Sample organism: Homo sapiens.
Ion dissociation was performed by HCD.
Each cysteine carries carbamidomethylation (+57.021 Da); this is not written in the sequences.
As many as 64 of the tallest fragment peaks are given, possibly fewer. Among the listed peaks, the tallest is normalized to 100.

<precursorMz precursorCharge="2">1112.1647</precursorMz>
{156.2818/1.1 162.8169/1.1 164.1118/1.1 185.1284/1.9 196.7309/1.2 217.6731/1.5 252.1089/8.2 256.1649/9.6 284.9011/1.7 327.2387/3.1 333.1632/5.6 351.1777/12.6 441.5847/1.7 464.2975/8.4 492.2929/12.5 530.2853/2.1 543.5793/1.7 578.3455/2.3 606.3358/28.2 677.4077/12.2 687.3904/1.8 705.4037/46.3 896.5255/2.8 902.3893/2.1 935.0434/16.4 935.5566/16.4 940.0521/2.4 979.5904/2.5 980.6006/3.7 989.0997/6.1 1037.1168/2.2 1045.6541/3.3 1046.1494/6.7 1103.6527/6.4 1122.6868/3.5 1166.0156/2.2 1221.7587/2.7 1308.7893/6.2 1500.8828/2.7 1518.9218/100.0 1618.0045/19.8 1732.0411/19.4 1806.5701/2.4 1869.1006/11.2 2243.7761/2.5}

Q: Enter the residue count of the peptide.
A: Number of residues: 21.

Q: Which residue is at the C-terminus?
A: Aspartate, written D.

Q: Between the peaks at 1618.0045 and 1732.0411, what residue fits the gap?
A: The gap amounts to 114.0366; the matching residue is asparagine (N) at residue mass 114.0429.

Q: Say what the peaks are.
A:
- 185.13: b2+
- 252.11: HN internal
- 256.16: b3+
- 351.18: VHN internal
- 464.30: a5+
- 492.29: b5+
- 530.29: y5+
- 606.34: b6+
- 677.41: a7+
- 687.39: b7-H2O+
- 705.40: b7+
- 896.53: y8+
- 935.04: y17++
- 980.60: b19-NH3++
- 989.10: b19++
- 1037.12: b20-NH3++
- 1045.65: b20++
- 1046.15: b20++ M+1
- 1103.65: parent-NH3++
- 1122.69: y10+
- 1221.76: y11+
- 1308.79: y12+
- 1518.92: y14+
- 1618.00: y15+
- 1732.04: y16+
- 1869.10: y17+

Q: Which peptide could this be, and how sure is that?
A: IAAVHNVPLSVLIRPLPSVLD
Estimated probability: 99%

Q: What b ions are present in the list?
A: b2, b3, b5, b6, b7, b19 and b20.

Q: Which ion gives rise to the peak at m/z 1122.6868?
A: m/z 1122.6868 = y10+; the last 10 residues (LIRPLPSVLD), charge 1+.

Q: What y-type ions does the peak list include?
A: y5, y8, y10, y11, y12, y14, y15, y16 and y17.